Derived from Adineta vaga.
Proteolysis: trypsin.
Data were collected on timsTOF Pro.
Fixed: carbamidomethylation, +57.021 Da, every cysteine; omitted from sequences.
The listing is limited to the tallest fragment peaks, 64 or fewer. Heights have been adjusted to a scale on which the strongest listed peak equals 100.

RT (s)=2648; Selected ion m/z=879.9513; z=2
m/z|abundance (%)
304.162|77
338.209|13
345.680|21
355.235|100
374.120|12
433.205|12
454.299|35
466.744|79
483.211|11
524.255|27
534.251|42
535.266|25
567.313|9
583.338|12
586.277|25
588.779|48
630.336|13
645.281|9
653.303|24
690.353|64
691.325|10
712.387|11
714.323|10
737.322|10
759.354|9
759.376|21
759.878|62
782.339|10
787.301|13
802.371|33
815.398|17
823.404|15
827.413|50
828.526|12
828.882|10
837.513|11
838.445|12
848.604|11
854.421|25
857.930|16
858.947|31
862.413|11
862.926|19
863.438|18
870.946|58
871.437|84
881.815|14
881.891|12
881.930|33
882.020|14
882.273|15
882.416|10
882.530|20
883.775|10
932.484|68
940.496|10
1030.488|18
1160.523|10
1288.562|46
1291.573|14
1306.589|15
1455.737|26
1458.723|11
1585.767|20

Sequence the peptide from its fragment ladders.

Precursor neutral mass is 1757.888 Da (m/z 879.9513, charge state 2+).

y ions in order from the C-terminus, measured from water plus a proton (19.018):
y2 304.162: +285.144 = maybe E + R, or V + W; order not shown
y3 433.205: +129.043 = E
y4 534.251: +101.046 = T
y5 690.353: +156.102 = R
y7 932.484: +242.131 = maybe E + L/I, or K + N; order not shown
Difference between MH+ and the last y ion: 826.41 = a gap (residues unknown)

b ladder, read from the N-terminal end, beginning with a proton (1.007):
b? 355.235: +354.228 = a gap (residues unknown)
b? 454.299: +99.064 = V
b? 583.338: +129.039 = E
b? 712.387: +129.049 = E
b? 827.413: +115.026 = D
b? 940.496: +113.083 = L/I
b? 1455.737: +515.241 = a gap (residues unknown)
From the last b ion up to MH+ less water: 285.15 = maybe E + R, or V + W; order not shown

From b 940.496, y 690.353 and the neutral mass: 129.05 = E

Sequence with mass gaps: [gap 354.228]VEEDLERTE[gap 285.144]. L = Leu or Ile.

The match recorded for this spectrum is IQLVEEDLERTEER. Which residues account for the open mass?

IQL weighs 354.227, for the gap of 354.228.
ER weighs 285.144, for the gap of 285.144.
Peptide mass: 1757.880 Da (calculated).

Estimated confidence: near certain
What each peak is: b3 = 355.24 | p-17^2 = 871.44 | y7^2 = 466.74 | y2 = 304.16 | y7 = 932.48 | y5 = 690.35 | p-18^2 = 870.95 | b7 = 827.41 | y9^2 = 588.78 | y10-17 = 1288.56 | y4 = 534.25 | b4 = 454.30 | y6-17 = 802.37 | y8^2 = 524.26 | b12 = 1455.74 | y10^2 = 653.30 | y12^2 = 759.38 | y8-17 = 1030.49 | y13^2 = 823.40 | b3-17 = 338.21 | int EED = 374.12 | b5 = 583.34 | y3 = 433.21 | b6 = 712.39 | b8 = 940.50